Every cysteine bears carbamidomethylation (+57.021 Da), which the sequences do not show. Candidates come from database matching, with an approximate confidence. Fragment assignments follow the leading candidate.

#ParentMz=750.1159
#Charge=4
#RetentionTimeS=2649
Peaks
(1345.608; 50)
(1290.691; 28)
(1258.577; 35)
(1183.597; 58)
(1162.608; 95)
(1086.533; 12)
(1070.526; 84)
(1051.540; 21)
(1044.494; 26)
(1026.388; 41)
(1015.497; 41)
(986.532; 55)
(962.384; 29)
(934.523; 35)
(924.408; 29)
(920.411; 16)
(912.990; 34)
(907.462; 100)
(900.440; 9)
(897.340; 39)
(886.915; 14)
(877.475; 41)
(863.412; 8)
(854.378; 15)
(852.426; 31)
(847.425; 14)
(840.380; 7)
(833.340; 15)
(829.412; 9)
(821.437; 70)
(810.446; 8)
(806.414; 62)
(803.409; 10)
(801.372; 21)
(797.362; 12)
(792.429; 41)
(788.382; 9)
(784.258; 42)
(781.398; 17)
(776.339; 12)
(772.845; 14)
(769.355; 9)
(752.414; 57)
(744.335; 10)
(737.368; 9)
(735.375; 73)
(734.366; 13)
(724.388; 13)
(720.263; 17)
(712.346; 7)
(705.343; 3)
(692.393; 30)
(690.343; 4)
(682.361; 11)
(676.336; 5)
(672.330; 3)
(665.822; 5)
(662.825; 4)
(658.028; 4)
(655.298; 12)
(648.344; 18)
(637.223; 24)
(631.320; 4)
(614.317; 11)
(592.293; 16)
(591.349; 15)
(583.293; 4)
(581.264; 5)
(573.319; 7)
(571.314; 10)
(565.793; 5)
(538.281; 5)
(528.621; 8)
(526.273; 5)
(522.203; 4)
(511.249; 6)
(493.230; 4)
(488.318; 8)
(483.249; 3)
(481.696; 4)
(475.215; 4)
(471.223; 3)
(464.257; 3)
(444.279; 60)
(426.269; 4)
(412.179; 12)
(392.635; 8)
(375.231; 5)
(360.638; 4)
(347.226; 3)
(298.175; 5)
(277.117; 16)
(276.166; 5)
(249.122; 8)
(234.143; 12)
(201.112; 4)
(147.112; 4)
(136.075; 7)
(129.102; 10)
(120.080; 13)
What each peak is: y_1 at 147.112, y_2 at 234.143, y_3 at 347.226, y_4 at 444.279, y_5 at 591.349, y_6 at 692.393, y_7 at 821.437, y_8 at 934.523, y_10 at 1162.608, y_11 at 1290.691, y_14^2 at 792.429, y_14^3 at 528.621, y_16^2 at 877.475, y_17^2 at 912.990, y_18^2 at 986.532, y_18^3 at 658.028, b_4 at 522.203, b_5 at 637.223, b_6 at 784.258, b_6^2 at 392.635, b_7 at 897.340, b_8 at 1026.388, b_13^2 at 776.339, b_15^2 at 854.378, b_20^3 at 769.355, y_1-H2O at 129.102, y_4-H2O at 426.269, b_6-CH4SO at 720.263, b_8-CH4SO at 962.384, internal-PLS at 298.175, internal-PMIE at 471.223, internal-MIET at 475.215, imm(F) at 120.080
Top hit: KDM(+15.99)MDM(+15.99)LEFAGLHGVKPMIETFPLSK
Estimated confidence: 0.50
Other contenders: KDMM(+15.99)DM(+15.99)LEFAGLHGVKPMIETFPLSK - 0.45
From protein: Enoyl reductase (ER) domain-containing protein (PPAR00522_LOCUS15430, A0A7S0VAU5)
Protein positions: 374-399
Neutral mass: 2996.434 Da

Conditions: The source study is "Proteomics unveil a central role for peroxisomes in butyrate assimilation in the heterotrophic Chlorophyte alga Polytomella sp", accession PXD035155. The specimen is from Polytomella sp. SAG 198.80. Recorded for this sample: strain: SAG 198.80; material: cells; medium: HAP medium with acetate (1 gC/L); time: exponential growth phase. Digestion was done with trypsin. The mass spectrometer was Q Exactive HF.